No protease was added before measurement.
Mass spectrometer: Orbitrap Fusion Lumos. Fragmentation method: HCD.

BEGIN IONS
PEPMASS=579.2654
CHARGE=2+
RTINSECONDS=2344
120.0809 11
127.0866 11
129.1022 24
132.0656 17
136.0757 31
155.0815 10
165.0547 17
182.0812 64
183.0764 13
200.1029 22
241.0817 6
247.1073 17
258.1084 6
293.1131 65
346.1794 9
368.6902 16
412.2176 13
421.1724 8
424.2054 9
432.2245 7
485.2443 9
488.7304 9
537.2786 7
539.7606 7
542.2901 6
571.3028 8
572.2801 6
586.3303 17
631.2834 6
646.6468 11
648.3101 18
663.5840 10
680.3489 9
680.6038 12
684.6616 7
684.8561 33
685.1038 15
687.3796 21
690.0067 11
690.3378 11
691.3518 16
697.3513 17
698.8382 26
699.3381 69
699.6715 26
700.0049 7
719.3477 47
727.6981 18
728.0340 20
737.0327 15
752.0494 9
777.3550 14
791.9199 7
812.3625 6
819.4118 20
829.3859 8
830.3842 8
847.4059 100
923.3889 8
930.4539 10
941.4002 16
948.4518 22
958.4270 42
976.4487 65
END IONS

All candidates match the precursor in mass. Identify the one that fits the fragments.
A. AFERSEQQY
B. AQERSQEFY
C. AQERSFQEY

C, namely AQERSFQEY. Count the b and y ions that match: 3 for A, 8 for B and 11 for C.

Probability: 0.99
What each peak is:
b7	847.4059
b8	976.4487
y2-18	293.1131
y1	182.0812
b6	719.3477
y7	958.4270
imm. Y	136.0757
b2	200.1029
a8	948.4518
a7	819.4118
a6	691.3518
y7-17	941.4002
b2-17	183.0764
imm. F	120.0809
b8(2+)	488.7304
b4	485.2443
b7(2+)	424.2054
b7-17	830.3842
y6	829.3859
y3-18	421.1724
b5	572.2801
internal QE	258.1084
y6-17	812.3625